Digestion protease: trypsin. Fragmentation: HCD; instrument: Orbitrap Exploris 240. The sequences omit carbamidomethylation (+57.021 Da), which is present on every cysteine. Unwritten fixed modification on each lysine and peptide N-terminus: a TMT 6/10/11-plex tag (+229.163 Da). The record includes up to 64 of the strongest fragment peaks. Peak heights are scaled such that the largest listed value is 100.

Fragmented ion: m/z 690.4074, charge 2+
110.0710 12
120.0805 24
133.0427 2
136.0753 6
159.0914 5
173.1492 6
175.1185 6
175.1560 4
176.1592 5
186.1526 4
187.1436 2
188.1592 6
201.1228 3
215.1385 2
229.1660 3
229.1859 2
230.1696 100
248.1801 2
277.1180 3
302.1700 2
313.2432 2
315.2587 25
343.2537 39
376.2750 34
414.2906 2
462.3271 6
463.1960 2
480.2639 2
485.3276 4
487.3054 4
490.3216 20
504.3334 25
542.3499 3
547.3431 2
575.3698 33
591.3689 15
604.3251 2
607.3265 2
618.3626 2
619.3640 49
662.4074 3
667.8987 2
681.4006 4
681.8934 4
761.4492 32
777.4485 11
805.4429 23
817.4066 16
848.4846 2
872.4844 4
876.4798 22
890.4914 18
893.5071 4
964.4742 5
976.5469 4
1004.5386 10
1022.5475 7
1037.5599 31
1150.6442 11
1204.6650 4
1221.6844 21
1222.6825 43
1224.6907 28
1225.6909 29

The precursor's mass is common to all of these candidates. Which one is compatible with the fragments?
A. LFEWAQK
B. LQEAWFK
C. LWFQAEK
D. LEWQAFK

Candidate A. Matched b and y ions stand at 12 for A, 4 for B, 4 for C and 4 for D.

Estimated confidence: 99%
Identified fragments: 120.0805: Imm-F, 159.0914: Imm-W, 230.1696: cleaved tag, 277.1180: internal-FE, 315.2587: a_1, 343.2537: b_1, 376.2750: y_1, 462.3271: a_2, 463.1960: internal-FEW, 487.3054: y_2-NH3, 490.3216: b_2, 504.3334: y_2, 575.3698: y_3, 591.3689: a_3, 619.3640: b_3, 681.4006: precursor-H2O²⁺, 681.8934: precursor-NH3²⁺, 761.4492: y_4, 777.4485: a_4, 805.4429: b_4, 848.4846: a_5, 872.4844: y_5-H2O, 876.4798: b_5, 890.4914: y_5, 976.5469: a_6, 1004.5386: b_6, 1037.5599: y_6